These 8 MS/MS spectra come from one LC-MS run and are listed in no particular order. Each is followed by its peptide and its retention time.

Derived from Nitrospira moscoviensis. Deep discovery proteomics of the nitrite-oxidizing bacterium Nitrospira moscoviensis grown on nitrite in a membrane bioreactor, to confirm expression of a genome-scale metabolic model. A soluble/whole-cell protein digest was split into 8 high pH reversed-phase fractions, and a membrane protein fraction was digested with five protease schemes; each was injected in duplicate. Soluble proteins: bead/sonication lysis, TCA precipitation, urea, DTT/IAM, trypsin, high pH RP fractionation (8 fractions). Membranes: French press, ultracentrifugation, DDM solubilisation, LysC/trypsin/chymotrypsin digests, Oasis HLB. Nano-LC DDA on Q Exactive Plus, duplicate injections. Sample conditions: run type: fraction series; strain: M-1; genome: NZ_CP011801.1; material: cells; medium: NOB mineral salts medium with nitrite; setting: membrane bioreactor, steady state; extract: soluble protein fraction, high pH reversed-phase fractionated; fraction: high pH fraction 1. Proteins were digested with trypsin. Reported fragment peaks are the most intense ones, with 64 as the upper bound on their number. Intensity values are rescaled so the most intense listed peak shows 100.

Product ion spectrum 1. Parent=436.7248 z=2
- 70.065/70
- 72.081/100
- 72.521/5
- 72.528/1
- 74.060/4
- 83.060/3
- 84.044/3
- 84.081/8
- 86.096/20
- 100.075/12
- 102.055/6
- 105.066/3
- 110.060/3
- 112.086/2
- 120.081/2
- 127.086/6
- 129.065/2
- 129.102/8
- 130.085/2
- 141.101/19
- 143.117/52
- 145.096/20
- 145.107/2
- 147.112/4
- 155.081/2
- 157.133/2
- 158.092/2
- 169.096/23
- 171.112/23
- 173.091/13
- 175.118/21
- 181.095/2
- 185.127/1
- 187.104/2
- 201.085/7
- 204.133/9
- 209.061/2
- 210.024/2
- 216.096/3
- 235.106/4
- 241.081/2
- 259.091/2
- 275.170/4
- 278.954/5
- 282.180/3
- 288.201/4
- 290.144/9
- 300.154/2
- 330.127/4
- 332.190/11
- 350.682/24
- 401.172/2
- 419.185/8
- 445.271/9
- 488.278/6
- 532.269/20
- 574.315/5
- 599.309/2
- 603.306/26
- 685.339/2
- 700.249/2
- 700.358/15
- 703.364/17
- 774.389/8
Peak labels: 175.118: y1+, 290.144: y2+, 419.185: y3+, 532.269: y4+, 603.306: y5+, 700.358: y6+, 350.682: y6++, 173.091: b2+, 158.092: y1-NH3+, 401.172: y3-H2O+, 155.081: b2-H2O+, 145.096: a2+, 282.180: internal PAI, 70.065: Imm-P, 74.060: Imm-T, 84.044: Imm-E-H2O, 86.096: Imm-L/I, 102.055: Imm-E, 112.086: Imm-R-NH3
Shortlist:
#1 ATPAIEDR (99%)
Likely interfering peptide: VAEELGAGK, charge 2, m/z 437.24; its peaks: 147.112: y1+, 171.112: b2+, 204.133: y2+, 275.170: y3+, 300.154: b3+, 332.190: y4+, 445.271: y5+, 574.315: y6+, 774.389: y8+
RT (min): 13.6

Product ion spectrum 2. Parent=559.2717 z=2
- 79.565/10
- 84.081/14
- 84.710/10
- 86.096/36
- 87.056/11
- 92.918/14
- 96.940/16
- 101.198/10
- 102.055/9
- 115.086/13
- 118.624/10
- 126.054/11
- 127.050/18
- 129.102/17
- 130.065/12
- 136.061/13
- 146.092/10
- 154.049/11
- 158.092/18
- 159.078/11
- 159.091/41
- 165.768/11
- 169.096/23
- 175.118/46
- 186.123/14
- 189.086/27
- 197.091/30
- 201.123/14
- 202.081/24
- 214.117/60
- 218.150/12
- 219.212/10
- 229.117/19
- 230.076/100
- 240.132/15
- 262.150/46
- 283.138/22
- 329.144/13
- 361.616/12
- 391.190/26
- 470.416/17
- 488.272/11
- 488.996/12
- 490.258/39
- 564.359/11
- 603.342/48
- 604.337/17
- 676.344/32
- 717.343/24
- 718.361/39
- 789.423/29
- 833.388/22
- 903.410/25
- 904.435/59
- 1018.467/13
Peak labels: 175.118: y1+, 262.150: y2+, 391.190: y3+, 490.258: y4+, 603.342: y5+, 718.361: y6+, 833.388: y7+, 904.435: y8+, 1018.467: y9+, 214.117: b2+, 158.092: y1-NH3+, 197.091: b2-NH3+, 186.123: a2+, 86.096: Imm-L/I, 87.056: Imm-N, 102.055: Imm-E
Shortlist:
#1 VNADDLVESR (99%)
RT (min): 36.1

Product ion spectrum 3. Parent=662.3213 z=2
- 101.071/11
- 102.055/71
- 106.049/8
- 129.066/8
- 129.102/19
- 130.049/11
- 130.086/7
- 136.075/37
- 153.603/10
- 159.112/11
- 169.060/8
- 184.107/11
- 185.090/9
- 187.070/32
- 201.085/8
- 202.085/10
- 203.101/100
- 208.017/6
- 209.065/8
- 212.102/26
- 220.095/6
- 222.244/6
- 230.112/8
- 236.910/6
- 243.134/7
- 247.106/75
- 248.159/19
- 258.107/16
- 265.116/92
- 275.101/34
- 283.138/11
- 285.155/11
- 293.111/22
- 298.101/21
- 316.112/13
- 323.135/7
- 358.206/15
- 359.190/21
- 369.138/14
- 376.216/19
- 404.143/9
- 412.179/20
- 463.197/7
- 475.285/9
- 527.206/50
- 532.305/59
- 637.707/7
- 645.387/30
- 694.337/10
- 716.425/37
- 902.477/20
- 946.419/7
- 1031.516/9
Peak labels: 248.159: y2+, 376.216: y3+, 475.285: y4+, 532.305: y5+, 645.387: y6+, 716.425: y7+, 293.111: b2+, 129.102: y1-H2O+, 130.086: y1-NH3+, 358.206: y3-H2O+, 359.190: y3-NH3+, 275.101: b2-H2O+, 404.143: b3-H2O+, 102.055: a1+, 265.116: a2+, 169.060: internal EG-H2O, 187.070: internal EG, 201.085: internal EA, 212.102: internal QT-H2O, 230.112: internal QT, 258.107: internal GEA, 285.155: internal GVQ, 298.101: internal EGE-H2O, 316.112: internal EGE, 101.071: Imm-Q, 136.075: Imm-Y
Shortlist:
#1 EYEGEAIGVQTK (99%)
RT (min): 33.6

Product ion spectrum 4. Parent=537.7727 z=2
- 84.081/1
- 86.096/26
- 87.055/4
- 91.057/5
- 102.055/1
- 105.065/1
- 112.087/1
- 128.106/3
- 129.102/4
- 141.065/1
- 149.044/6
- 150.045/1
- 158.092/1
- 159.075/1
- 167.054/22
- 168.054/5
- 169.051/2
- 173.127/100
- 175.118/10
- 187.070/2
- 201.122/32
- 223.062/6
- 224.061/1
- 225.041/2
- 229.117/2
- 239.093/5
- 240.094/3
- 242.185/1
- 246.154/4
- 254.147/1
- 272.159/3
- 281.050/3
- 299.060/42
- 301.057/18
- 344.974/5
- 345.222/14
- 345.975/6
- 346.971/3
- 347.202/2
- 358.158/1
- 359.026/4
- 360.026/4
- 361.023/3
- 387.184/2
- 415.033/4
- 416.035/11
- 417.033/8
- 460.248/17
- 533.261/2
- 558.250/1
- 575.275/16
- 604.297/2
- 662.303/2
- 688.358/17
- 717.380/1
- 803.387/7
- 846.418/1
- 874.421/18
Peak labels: 175.118: y1+, 246.154: y2+, 347.202: y3+, 533.261: y5+, 604.297: y6+, 717.380: y7+, 846.418: y8+, 229.117: b2+, 358.158: b3+, 158.092: y1-NH3+, 201.122: a2+, 86.096: Imm-L/I, 102.055: Imm-E, 112.087: Imm-R-NH3
Shortlist:
#1 DLELAADTAR (99%)
RT (min): 39.1

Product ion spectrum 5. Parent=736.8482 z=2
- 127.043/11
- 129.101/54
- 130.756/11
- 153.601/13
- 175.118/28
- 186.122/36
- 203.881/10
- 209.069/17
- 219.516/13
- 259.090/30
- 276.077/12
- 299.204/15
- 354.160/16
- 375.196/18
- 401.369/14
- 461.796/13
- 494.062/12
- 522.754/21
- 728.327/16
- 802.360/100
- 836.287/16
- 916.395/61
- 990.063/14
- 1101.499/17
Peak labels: 175.118: y1+, 375.196: y3+, 802.360: y7+, 522.754: y9++, 259.090: b2+, 354.160: b3-H2O+, 728.327: p-NH3++, 186.122: internal GK, 299.204: internal LGK
Shortlist:
#1 EELGKNPNTDAER (99%)
RT (min): 14.6

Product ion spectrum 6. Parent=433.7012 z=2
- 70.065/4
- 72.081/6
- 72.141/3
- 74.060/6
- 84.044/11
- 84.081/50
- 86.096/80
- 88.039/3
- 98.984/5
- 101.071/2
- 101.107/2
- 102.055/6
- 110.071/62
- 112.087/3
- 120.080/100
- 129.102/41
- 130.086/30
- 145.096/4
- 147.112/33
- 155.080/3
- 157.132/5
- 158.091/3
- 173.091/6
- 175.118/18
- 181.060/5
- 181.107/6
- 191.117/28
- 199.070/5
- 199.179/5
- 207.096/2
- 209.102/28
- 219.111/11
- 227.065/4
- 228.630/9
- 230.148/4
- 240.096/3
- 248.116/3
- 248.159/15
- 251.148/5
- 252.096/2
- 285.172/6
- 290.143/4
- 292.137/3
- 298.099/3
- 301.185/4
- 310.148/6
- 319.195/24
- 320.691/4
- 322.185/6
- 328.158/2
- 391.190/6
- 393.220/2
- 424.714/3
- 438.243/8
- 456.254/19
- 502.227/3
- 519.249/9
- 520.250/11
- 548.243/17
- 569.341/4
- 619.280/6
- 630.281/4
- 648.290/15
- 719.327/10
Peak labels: 175.118: y1+, 290.143: y2+, 391.190: y3+, 519.249: y4+, 648.290: y5+, 719.327: y6+, 219.111: b2+, 158.091: y1-NH3+, 502.227: y4-NH3+, 630.281: y5-H2O+, 191.117: a2+, 74.060: Imm-T, 84.044: Imm-E-H2O, 88.039: Imm-D, 101.071: Imm-Q, 102.055: Imm-E, 112.087: Imm-R-NH3, 120.080: Imm-F
Shortlist:
#1 FAEQTDR (99%)
RT (min): 9.2

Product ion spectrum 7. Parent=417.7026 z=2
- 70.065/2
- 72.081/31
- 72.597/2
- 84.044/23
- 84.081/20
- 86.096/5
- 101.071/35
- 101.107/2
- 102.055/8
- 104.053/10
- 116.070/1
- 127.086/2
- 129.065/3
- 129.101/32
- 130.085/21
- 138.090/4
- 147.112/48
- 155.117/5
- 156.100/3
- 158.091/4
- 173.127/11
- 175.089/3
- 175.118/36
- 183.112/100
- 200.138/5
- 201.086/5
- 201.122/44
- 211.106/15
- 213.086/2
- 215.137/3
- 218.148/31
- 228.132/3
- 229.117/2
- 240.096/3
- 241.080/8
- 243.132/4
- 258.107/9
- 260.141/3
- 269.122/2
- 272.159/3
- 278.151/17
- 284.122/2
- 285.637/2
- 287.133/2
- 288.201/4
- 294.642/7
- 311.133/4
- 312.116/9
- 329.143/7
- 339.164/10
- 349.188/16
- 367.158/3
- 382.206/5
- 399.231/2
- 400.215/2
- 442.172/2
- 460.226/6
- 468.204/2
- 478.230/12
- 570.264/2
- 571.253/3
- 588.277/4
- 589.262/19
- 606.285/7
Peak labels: 147.112: y1+, 278.151: y2+, 349.188: y3+, 478.230: y4+, 606.285: y5+, 229.117: b2+, 129.101: y1-H2O+, 130.085: y1-NH3+, 260.141: y2-H2O+, 588.277: y5-H2O+, 589.262: y5-NH3+, 294.642: y5-H2O++, 211.106: b2-H2O+, 339.164: b3-H2O+, 468.204: b4-H2O+, 102.055: a1+, 201.122: a2+, 311.133: internal QEA-H2O, 329.143: internal QEA, 72.081: Imm-V, 84.044: Imm-E-H2O, 84.081: Imm-K-NH3, 101.071: Imm-Q, 101.107: Imm-K, 104.053: Imm-M
Shortlist:
#1 EVQEAMK (99%)
RT (min): 5.0

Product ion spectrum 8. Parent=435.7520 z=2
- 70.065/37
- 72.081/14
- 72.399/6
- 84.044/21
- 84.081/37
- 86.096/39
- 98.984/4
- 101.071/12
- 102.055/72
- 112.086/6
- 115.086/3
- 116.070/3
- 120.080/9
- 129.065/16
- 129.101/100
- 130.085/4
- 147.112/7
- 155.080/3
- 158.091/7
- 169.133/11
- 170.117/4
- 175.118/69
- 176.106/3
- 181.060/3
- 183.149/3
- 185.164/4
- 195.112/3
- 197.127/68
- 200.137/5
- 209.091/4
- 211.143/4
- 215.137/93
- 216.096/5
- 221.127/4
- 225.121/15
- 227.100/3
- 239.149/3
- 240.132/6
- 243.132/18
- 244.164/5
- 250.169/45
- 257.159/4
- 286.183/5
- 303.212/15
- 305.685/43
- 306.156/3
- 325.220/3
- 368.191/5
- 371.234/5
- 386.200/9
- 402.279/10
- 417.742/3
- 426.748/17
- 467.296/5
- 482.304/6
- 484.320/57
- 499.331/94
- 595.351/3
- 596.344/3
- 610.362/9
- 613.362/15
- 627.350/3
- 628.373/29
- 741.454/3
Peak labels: 175.118: y1+, 303.212: y2+, 402.279: y3+, 499.331: y4+, 250.169: y4++, 628.373: y5+, 741.454: y6+, 371.234: y6++, 243.132: b2+, 158.091: y1-NH3+, 286.183: y2-NH3+, 482.304: y4-NH3+, 610.362: y5-H2O+, 305.685: y5-H2O++, 225.121: b2-H2O+, 102.055: a1+, 215.137: a2+, 426.748: p-H2O++, 169.133: internal PV-CO, 197.127: internal PV, 209.091: internal EP-H2O, 227.100: internal EP, 325.220: internal PVK, 70.065: Imm-P, 72.081: Imm-V, 84.044: Imm-E-H2O, 84.081: Imm-K-NH3, 86.096: Imm-L/I, 112.086: Imm-R-NH3
Shortlist:
#1 EIEPVKR (99%)
Likely interfering peptide: GAKEPLVR, charge 2, m/z 435.26; its peaks: 129.065: b2+, 257.159: b3+, 386.200: b4+, 484.320: y4+, 613.362: y5+
RT (min): 5.4